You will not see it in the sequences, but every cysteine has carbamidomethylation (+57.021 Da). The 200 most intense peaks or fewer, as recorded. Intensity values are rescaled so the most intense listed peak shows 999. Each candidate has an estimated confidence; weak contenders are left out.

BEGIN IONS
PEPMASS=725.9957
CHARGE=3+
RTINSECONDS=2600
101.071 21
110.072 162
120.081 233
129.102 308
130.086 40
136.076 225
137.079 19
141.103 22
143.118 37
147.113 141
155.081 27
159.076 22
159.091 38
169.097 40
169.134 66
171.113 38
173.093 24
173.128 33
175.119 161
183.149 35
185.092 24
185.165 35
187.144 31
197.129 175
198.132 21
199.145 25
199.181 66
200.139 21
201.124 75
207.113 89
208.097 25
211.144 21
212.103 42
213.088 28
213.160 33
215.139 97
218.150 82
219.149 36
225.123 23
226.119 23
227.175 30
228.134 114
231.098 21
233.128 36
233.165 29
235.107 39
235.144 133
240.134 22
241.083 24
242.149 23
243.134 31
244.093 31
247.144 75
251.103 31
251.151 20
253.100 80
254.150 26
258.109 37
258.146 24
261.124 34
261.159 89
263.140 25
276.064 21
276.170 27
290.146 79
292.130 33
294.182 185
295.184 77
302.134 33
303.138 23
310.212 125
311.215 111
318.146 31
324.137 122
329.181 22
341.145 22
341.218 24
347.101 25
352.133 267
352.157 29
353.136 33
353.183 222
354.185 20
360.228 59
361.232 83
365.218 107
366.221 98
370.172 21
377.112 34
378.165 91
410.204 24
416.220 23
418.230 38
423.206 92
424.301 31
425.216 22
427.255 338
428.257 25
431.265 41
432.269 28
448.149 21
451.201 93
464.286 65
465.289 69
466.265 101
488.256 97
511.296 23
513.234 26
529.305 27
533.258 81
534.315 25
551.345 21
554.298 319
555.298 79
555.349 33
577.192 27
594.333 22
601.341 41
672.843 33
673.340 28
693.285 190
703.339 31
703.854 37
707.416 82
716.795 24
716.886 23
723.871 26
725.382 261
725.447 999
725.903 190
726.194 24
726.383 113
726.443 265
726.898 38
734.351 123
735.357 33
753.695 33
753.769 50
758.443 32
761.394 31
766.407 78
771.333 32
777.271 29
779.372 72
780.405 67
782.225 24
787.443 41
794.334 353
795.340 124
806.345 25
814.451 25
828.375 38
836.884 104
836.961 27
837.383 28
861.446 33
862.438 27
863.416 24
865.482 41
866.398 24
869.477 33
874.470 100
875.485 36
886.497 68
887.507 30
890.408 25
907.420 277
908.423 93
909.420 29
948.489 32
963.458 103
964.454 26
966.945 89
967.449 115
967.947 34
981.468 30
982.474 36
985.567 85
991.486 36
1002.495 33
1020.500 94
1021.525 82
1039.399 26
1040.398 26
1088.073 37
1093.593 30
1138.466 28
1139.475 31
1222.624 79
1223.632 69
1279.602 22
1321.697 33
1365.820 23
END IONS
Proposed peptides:
#1 VYDYQEDGSVLLTCDAEAK - 0.99
Molecular formula: C93H142N22O36S; Monoisotopic mass: 2174.9678 Da; Mass error: -1.2 ppm; Matched intensity: 21%; Bond coverage: 10 of 18
Assignments: 101.071 imm Q, 129.102 y(1)-H2O, 130.086 y(1)-NH3, 136.076 imm Y, 137.079 imm Y iso1, 147.113 y(1), 200.139 y(2)-H2O, 201.124 y(2)-NH3, 218.150 y(2), 235.144 a(2), 263.140 b(2), 329.181 y(3)-H2O, 347.101 internal-CDA, 377.112 internal-TCD, 378.165 b(3), 418.230 y(4), 448.149 internal-TCDA, 488.256 internal-LLTC, 533.258 y(5), 693.285 y(6), 794.334 y(7), 795.340 y(7) iso1, 907.420 y(8), 908.423 y(8) iso1, 909.420 y(8) iso2, 1002.495 y(9)-H2O, 1020.500 y(9), 1039.399 b(9)-H2O, 1040.398 b(9)-H2O iso1, 1138.466 b(10)-H2O, 1139.475 b(10)-H2O iso1

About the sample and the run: Conditions of this sample: material: SDS-PAGE gel band of immunoprecipitate; treatment: immunoprecipitation with monoclonal antibody; extract: antibody pull-down, in-gel digest. Proteins were digested with trypsin. How were the ions fragmented? By HCD.